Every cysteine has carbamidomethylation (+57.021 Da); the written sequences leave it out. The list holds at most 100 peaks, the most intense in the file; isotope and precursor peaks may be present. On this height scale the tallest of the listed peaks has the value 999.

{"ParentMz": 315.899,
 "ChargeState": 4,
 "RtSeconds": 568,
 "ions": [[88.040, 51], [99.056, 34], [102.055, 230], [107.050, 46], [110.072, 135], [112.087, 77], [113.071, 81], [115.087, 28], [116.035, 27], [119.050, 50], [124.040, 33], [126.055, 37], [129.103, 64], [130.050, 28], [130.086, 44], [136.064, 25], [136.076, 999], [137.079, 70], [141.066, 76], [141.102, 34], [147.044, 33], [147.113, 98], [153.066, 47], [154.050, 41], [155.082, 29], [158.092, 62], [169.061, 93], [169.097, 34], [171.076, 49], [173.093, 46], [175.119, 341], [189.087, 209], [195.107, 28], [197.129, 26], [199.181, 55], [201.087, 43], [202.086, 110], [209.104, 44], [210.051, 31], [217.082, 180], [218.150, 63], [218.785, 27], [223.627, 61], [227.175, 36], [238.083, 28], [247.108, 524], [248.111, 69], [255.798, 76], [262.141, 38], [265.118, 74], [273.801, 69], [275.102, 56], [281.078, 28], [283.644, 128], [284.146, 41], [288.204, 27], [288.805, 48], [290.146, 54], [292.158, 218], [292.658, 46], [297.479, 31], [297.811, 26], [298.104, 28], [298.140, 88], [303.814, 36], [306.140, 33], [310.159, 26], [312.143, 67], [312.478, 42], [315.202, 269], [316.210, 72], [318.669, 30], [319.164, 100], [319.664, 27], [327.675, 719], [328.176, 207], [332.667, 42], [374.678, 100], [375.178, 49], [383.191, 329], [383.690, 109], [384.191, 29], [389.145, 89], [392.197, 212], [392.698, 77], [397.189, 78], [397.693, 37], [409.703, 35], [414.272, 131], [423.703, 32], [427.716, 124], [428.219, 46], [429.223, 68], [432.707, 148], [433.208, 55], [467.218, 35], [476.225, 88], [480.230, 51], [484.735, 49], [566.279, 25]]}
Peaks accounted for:
* 175.119 = y1
* 290.146 = y2
* 223.627 = y3^2
* 292.158 = y4^2
* 195.107 = y4^3
* 327.675 = y5^2
* 218.785 = y5^3
* 392.197 = y6^2
* 427.716 = y7^2
* 484.735 = y8^2
* 158.092 = y1-NH3
* 429.223 = y3-NH3
* 283.644 = y4-NH3^2
* 318.669 = y5-H2O^2
* 319.164 = y5-NH3^2
* 383.191 = y6-H2O^2
* 476.225 = y8-NH3^2
* 275.102 = b2-H2O
* 389.145 = b3-H2O
* 102.055 = a1
* 265.118 = a2
* 173.093 = int AE-CO
* 201.087 = int AE
* 209.104 = int AH
* 480.230 = int AHRD
* 88.040 = imm. D
* 110.072 = imm. H
* 112.087 = imm. R-NH3
* 136.076 = imm. Y
* 137.079 = imm. Y 13C
* 284.146 = y4-NH3^2 13C
* 292.658 = y4^2 13C
* 319.664 = y5-NH3^2 13C
* 328.176 = y5^2 13C
* 383.690 = y6-H2O^2 13C
* 384.191 = y6-H2O^2 13C2
* 392.698 = y6^2 13C
* 428.219 = y7^2 13C
Candidate: EYNAEAHRDR 99%
Modifications: none
Share of listed intensity explained: 56%
Protein match: Large ribosomal subunit protein uL18 (rpl-5, P49405)
Location: 188-197

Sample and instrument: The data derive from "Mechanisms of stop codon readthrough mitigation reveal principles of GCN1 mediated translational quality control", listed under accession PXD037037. The study covers Caenorhabditis elegans and Homo sapiens. The digesting enzyme was trypsin. Acquired on Q Exactive HF with HCD.